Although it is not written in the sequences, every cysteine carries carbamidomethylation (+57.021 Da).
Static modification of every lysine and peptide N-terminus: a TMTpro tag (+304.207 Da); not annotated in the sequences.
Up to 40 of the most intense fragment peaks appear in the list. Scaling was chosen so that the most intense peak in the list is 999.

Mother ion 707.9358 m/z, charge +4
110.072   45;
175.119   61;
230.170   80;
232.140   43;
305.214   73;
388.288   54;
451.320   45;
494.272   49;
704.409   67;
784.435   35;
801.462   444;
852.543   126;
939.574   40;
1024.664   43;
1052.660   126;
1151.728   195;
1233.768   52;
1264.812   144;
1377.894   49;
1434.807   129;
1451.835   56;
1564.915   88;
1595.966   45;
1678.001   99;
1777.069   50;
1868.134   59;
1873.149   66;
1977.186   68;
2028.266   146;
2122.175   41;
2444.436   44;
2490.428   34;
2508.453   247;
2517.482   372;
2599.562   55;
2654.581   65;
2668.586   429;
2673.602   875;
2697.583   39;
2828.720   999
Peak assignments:
y1	175.119
y2	232.140
tag ion	305.214
y4	494.272
y6	704.409
y7-NH3	784.435
y7	801.462
b2	852.543
b3	939.574
a4	1024.664
b4	1052.660
b5	1151.728
y8	1233.768
b6	1264.812
b7	1377.894
y9-NH3	1434.807
y9	1451.835
y10	1564.915
b8	1595.966
y11	1678.001
y12	1777.069
y14	1977.186
b9	2028.266
p	2828.720
Best candidate: KDSLVLLW[Dioxidation]KPPIYVGR, very likely, 90%
Modified residues: dioxidation on W8 | Calculated monoisotopic mass: 2827.7146 Da | Share of listed intensity explained: 56% | Backbone bonds with an ion: 12 of 15 | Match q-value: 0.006 | Residues whose order the peaks leave open: K1-D2, P11-I12, Y13-V14

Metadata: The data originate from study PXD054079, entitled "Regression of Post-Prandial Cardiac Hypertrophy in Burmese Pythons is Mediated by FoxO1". Species sampled: Python bivittatus. Sample conditions: material: heart ventricle tissue; mixed: pooled feeding timepoints (TMT multiplex). Proteins were subjected to digestion with trypsin. The mass spectrometer was Q Exactive HF-X. Note that fragments of known charge are reported as if singly charged.